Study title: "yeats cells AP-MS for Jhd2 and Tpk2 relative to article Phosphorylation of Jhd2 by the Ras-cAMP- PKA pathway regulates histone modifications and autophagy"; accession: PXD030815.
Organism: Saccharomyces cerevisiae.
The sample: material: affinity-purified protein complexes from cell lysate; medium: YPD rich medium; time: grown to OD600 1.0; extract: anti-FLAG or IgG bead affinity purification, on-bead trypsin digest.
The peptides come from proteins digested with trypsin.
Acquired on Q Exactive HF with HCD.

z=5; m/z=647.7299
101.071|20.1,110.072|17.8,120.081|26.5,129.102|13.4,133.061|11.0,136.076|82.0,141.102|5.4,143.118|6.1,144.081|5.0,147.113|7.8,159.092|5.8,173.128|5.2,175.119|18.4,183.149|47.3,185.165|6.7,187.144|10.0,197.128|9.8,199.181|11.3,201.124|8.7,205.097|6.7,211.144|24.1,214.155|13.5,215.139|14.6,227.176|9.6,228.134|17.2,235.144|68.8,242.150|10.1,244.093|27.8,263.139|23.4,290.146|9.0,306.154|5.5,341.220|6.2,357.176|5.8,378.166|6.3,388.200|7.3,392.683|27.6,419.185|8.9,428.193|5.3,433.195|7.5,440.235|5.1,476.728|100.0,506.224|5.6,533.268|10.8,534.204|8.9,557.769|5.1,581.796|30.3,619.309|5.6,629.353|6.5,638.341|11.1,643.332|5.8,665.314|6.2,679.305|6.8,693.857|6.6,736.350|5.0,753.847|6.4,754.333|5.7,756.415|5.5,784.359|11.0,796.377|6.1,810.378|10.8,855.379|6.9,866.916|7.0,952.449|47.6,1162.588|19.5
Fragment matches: 101.071 = Q immonium, 110.072 = H immonium, 136.076 = Y immonium, 175.119 = y1, 183.149 = int LP-CO, 199.181 = int II-CO, 211.144 = int LP, 214.155 = int QL-CO, 227.176 = int II, 228.134 = int LN, 235.144 = a2, 242.150 = int QL, 244.093 = int DQ, 263.139 = b2, 290.146 = y2, 306.154 = int PAH, 341.220 = int IVQ, 357.176 = int DQL, 378.166 = b3, 388.200 = y10+++, 392.683 = y6++, 419.185 = y3, 433.195 = int HTHG, 476.728 = y8++, 506.224 = b4, 533.268 = y9++, 581.796 = y10++, 619.309 = b5, 638.341 = y11++, 643.332 = int PHTHGI, 693.857 = y12-NH3++, 784.359 = y6, 810.378 = b14++, 866.916 = b15++, 952.449 = y8, 1162.588 = y10
Shortlist:
* YVDQLNEDPHTHGIIVQLPLPAHLDEDR - 99%
Modified residues: none | Calculated monoisotopic mass: 3233.6105 Da | Intensity explained: 77% | Bonds covered: 14 of 27 | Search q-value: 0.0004 | Source protein: C-1-tetrahydrofolate synthase, cytoplasmic (ADE3, P07245) | Species: Saccharomyces cerevisiae | Observed mass: 3233.613 Da